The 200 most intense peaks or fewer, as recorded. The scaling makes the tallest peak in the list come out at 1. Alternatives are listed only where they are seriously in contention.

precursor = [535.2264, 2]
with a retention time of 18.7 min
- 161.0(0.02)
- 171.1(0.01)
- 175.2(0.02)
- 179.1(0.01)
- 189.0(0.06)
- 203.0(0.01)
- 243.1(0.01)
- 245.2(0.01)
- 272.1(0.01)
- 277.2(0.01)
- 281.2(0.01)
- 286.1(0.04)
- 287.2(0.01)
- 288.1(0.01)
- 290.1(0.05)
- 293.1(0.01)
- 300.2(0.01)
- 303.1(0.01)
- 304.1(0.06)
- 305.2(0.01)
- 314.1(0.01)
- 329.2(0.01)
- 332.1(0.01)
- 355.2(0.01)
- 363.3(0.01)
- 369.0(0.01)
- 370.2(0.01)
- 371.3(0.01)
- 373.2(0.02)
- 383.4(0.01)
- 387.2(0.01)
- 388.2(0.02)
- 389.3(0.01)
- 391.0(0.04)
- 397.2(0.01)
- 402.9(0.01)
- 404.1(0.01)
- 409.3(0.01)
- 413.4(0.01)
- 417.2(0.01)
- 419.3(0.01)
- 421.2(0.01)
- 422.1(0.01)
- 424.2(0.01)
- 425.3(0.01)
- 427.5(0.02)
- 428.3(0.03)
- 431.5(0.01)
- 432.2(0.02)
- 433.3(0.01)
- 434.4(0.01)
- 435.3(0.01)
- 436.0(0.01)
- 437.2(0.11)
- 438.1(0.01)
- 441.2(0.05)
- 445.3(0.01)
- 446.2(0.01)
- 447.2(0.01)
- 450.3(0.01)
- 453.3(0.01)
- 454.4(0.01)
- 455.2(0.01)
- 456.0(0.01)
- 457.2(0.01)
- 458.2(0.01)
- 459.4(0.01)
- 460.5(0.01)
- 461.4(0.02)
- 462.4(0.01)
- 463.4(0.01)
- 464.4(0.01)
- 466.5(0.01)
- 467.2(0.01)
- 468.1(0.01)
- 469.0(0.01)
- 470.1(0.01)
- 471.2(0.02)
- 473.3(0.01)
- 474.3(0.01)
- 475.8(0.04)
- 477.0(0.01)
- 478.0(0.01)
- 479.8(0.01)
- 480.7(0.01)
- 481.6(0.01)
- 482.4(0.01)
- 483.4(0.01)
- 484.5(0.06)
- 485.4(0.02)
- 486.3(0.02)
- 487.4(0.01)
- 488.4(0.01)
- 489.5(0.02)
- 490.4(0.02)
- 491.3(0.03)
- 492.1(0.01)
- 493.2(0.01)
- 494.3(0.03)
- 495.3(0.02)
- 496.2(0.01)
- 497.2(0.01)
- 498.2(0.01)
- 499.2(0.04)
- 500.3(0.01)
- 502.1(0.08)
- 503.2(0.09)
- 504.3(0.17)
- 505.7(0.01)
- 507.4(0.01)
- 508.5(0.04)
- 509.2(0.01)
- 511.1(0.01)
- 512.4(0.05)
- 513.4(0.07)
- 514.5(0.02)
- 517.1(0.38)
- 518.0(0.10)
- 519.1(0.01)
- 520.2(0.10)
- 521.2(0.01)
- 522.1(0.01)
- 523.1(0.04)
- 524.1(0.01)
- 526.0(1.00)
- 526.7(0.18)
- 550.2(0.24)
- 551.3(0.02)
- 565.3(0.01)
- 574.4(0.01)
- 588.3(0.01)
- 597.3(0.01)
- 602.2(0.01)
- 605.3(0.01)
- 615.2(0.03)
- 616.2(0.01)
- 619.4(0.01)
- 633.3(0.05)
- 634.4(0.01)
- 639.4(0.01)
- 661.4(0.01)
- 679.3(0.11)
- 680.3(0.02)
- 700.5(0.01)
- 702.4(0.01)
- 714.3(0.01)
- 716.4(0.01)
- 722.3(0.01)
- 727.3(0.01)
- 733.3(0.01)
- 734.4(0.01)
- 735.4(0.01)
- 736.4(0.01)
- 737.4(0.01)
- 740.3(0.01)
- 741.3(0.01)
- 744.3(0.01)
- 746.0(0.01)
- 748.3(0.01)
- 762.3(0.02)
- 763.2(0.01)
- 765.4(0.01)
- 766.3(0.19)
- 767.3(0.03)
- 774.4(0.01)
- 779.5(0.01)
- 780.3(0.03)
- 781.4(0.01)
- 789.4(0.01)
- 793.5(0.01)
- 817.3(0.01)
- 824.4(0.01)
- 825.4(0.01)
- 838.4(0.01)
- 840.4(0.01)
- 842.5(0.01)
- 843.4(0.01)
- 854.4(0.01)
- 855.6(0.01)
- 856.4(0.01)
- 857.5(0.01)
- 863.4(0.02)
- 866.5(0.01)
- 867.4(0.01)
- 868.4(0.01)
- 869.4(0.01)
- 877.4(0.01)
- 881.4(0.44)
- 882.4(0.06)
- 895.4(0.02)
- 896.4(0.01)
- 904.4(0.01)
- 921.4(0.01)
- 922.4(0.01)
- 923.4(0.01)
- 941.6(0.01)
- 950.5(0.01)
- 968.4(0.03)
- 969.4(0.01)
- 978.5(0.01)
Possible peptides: {"TSDSELM[+15.9949]DR": "confident"}
Modifications: oxidation on M7 | Calculated monoisotopic mass: 1068.4394 Da | Precursor mass error: -1.0 ppm | Backbone bonds with an ion: 8 of 8 | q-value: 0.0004 | Source protein: Peptidase, U32 family (CD630_07030, Q189P9) | Position in protein: 387-395 | Species: Clostridioides difficile | Measured neutral mass: 1068.438 Da
Fragment ions: 175.2 [y1], 189.0 [b2], 286.1 [b3-H2O], 290.1 [y2], 304.1 [b3], 391.0 [b4], 437.2 [y3], 438.1 [y3 13C], 441.2 [y7²⁺], 502.1 [b5-H2O], 520.2 [b5], 521.2 [b5 13C], 526.0 [parent-H2O²⁺], 550.2 [y4], 551.3 [y4 13C], 615.2 [b6-H2O], 616.2 [b6-H2O 13C], 633.3 [b6], 634.4 [b6 13C], 679.3 [y5], 680.3 [y5 13C], 766.3 [y6], 767.3 [y6 13C], 780.3 [b7], 781.4 [b7 13C], 863.4 [y7-H2O], 881.4 [y7], 882.4 [y7 13C], 895.4 [b8], 896.4 [b8 13C], 968.4 [y8], 969.4 [y8 13C]

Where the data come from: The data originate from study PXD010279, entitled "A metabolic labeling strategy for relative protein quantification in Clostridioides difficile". This sample is of Clostridioides difficile 630 origin. Sample conditions: strain: 630Δerm; material: cells; extract: cytosolic protein fraction; medium: brain heart infusion (BHI) complex medium; time: early stationary phase; internal standard: 15N-labelled cells grown on 15N-CDCM. Cleavage enzyme: trypsin. Acquisition details: instrument LTQ Orbitrap Velos, fragmentation CID. MS2 resolution: low (0.5 m/z tolerance).